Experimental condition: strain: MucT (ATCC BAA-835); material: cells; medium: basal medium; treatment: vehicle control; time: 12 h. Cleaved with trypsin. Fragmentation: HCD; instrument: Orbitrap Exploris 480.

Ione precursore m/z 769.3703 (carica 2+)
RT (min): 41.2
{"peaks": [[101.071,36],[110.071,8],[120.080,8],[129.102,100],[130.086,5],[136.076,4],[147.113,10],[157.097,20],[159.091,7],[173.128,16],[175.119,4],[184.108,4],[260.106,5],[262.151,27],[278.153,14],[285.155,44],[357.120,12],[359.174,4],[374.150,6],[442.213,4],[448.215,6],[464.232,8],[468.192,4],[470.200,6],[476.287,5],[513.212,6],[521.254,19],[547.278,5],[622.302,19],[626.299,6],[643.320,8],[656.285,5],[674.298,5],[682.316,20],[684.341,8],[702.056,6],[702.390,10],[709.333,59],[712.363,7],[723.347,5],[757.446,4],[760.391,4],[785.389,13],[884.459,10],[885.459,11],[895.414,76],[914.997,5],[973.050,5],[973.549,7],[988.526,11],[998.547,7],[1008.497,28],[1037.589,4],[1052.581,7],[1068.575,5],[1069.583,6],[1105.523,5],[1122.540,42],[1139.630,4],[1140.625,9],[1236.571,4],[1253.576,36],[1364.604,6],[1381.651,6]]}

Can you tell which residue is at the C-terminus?
Residue: lysine (K).

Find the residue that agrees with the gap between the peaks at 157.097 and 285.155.
Observed 128.058, residue mass 128.059, matched to glutamine (Q).

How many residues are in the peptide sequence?
It contains 13 residues.

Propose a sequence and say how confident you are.
GVQMNLWSTGWMK (0.99)

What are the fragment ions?
101.071 is Q immonium | 129.102 is a2 | 130.086 is y1-17 | 147.113 is y1 | 157.097 is b2 | 159.091 is W immonium | 260.106 is internal-QM | 278.153 is y2 | 285.155 is b3 | 359.174 is internal-VQM | 374.150 is internal-QMN | 464.232 is y3 | 513.212 is b5-17 | 521.254 is y4 | 622.302 is y5 | 626.299 is b6-17 | 643.320 is b6 | 682.316 is y11-18(2+) | 709.333 is y6 | 895.414 is y7 | 1008.497 is y8 | 1105.523 is y9-17 | 1122.540 is y9 | 1253.576 is y10 | 1364.604 is y11-17 | 1381.651 is y11
Probable co-eluting peptide: SIKFMDSLKLAAIVTHVADSR/3 at m/z 768.09, with 175.119 is y1 | 262.151 is y2 | 448.215 is y4 | 476.287 is b4 | 684.341 is y6 | 785.389 is y7 | 884.459 is y8 | 1068.575 is y10